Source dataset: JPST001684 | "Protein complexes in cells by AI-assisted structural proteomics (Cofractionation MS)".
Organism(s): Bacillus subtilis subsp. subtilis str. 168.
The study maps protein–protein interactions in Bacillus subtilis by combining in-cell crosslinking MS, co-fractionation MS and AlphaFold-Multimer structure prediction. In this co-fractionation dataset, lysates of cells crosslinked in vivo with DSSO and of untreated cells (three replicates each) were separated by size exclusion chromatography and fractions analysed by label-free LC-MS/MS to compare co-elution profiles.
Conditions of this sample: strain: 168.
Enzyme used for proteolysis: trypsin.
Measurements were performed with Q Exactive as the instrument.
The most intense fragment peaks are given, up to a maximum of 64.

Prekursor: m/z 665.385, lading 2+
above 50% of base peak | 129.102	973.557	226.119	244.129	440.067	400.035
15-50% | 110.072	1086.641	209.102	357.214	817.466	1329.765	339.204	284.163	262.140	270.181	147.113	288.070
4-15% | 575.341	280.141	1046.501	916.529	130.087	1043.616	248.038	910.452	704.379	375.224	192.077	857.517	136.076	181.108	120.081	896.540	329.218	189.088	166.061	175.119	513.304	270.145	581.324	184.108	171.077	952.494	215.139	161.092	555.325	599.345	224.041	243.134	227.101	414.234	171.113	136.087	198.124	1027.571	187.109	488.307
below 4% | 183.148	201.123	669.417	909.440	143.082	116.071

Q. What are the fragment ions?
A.
- y1 +K, 147.11
- y2 +D, 262.14
- y3 +L, 375.22
- y4 +L, 488.31
- y5 +S, 575.34
- y6 +E, 704.38
- y7 +I, 817.47
- y8 +V, 916.53
- y9 +G, 973.56
- y10 +I, 1086.64
- b2 +DK, 244.13
- b3 +I, 357.21
- b4 +G, 414.23
- b5 +V, 513.30
- y1-H2O, 129.10
- y1-NH3, 130.09
- b2-H2O, 226.12
- b2-NH3, 227.10
- b3-H2O, 339.20
- a3, 329.22
- parent, 1329.77
- int. IG, 171.11
- int. SL, 201.12
- int. IE-CO, 215.14
- int. IE, 243.13
- int. IGV, 270.18

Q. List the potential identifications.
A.
- DKIGVIESLLDK, probability 99%

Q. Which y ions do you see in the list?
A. y1, y2, y3, y4, y5, y6, y7, y8, y9 and y10.